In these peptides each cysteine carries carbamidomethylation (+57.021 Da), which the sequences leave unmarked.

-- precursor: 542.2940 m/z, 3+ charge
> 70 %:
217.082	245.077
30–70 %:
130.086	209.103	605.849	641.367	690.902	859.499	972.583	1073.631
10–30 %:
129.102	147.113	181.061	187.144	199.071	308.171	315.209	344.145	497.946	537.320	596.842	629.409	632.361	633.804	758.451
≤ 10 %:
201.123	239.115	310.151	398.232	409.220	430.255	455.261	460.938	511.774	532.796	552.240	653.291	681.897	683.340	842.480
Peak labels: 147.11 y1 +K, 629.41 y5, 315.21 y5++, 758.45 y6 +E, 859.50 y7 +T, 430.26 y7++, 972.58 y8 +I, 1073.63 y9 +T, 537.32 y9++, 605.85 y10++ +H, 641.37 y11++ +A, 690.90 y12++ +V, 460.94 y12+++, 245.08 b2 +DE, 344.15 b3 +V, 552.24 b5 +AH, 653.29 b6 +T, 633.80 b11++, 683.34 b12++ +V, 129.10 y1-H2O, 130.09 y1-NH3, 842.48 y7-NH3, 596.84 y10-H2O++, 632.36 y11-H2O++, 681.90 y12-H2O++, 217.08 a2, 209.10 int(AH), 239.12 int(HT), 308.17 int(VAH), 310.15 int(AHT), 409.22 int(VAHT)
Call: DEVAHTITENRVLK
How sure: 0.99
Precursor error: +1.3 ppm; Bond coverage: 11 of 13; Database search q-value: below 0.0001; From protein: non-specific serine/threonine protein kinase (LOC113495656, A0A7E5VPP5); Position in protein: 190-203; Organism: Trichoplusia ni; Neutral mass: 1623.860 Da

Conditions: Species of origin: Trichoplusia ni. Sample conditions: strain: High Five cells; material: purified recombinant human UBR4/KCMF1/CALM1 complex with copurified insect proteins; extract: HisTrap affinity and size-exclusion purification. Proteolytic enzyme: trypsin. Mass spectrometer: Orbitrap Exploris 480. Fragmentation method: HCD.